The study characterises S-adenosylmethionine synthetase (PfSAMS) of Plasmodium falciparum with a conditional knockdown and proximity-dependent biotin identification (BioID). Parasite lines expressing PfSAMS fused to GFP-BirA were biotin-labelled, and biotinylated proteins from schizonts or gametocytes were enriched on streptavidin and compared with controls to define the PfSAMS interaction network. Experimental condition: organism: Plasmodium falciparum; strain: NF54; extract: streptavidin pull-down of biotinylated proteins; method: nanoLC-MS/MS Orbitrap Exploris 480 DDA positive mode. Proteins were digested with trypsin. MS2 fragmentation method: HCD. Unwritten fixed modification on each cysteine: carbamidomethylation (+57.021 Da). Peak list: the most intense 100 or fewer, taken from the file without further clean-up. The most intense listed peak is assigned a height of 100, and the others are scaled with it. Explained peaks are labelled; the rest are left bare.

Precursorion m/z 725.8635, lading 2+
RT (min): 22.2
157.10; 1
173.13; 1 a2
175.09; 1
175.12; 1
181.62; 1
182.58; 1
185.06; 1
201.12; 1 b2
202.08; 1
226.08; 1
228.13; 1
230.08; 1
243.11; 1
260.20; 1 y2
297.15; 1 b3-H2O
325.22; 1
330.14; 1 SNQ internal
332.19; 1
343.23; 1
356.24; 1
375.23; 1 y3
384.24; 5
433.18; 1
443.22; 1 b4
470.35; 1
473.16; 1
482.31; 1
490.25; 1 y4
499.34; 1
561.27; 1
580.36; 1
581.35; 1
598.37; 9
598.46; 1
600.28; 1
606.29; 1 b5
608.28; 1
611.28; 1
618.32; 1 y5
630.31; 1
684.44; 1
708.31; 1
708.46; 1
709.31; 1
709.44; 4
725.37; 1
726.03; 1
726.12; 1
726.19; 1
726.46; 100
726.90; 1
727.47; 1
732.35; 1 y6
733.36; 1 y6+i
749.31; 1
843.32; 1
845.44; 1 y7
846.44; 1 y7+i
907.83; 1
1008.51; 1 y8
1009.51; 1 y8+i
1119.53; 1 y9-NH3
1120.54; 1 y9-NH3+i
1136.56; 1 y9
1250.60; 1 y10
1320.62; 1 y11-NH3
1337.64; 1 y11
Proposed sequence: ISNQYINQDDIK
How sure: confident, 99%
Molecular formula: C62H99N17O23 | Monoisotopic mass: 1449.7100 Da | Error: +1.7 ppm | Matched intensity: 6% | Cleavages seen: 10 of 11 | Stretches of unproven order: I11-K12